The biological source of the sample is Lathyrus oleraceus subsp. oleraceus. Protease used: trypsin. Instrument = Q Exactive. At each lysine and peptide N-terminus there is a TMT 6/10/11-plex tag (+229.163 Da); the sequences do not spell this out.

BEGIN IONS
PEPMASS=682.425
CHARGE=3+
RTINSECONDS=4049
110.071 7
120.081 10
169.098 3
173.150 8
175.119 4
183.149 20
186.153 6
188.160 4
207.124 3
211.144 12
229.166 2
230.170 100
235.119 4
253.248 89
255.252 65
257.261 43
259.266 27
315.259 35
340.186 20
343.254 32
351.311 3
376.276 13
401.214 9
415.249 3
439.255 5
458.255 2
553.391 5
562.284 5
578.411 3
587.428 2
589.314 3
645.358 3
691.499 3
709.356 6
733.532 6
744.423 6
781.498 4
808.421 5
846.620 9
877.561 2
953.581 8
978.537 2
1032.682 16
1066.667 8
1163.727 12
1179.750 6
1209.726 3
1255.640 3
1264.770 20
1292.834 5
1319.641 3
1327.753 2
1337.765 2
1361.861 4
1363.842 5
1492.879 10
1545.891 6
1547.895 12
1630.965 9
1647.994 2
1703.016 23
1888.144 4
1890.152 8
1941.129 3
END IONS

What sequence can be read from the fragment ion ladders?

Precursor m/z = 682.425, charge = 3+, neutral mass = 2044.253 Da.

y ions read from the C-terminal end; the starting point is water plus a proton (19.018):
y1 376.276: +357.258 = K(+229.16)
y2 733.532: +357.256 = K(+229.16)
y3 846.620: +113.088 = L/I
y ion 1032.682: +186.062 = a gap that could be W, or A + D, or E + G
y ion 1163.727: +131.045 = M
y ion 1264.770: +101.043 = T
y ion 1363.842: +99.072 = V
y ion 1492.879: +129.037 = E
y ion 1703.016: +210.137 = a gap that could be L/I + P
The last y ion falls 342.24 short of MH+, which corresponds to L/I with the terminal +229.16

The b-ion series, read from the N-terminus, with a start of 1.007 (one proton):
b1 343.254: +342.247 = L/I with the terminal +229.16
b3 553.391: +210.137 = a gap that could be L/I + P
b5 781.498: +228.107 = a gap that could be D + L/I, or E + V, or M + P

The steps fix L<210.137>EVTM<186.062>LKK, where a mass stands for residues that they leave open. Each L may be isoleucine.

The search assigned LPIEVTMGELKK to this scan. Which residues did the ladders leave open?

- PI: calculated 210.137, observed 210.137
- GE: calculated 186.064, observed 186.062
Its calculated mass is 2044.257 Da, and the precursor gives 2044.253.

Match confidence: high
Explained peaks: 230.170: intact tag | 315.259: a1 | 340.186: internal PIE | 343.254: b1 | 376.276: y1 | 439.255: internal PIEV | 553.391: b3 | 733.532: y2 | 781.498: b5 | 846.620: y3 | 1032.682: y5 | 1163.727: y6 | 1264.770: y7 | 1363.842: y8 | 1492.879: y9 | 1703.016: y11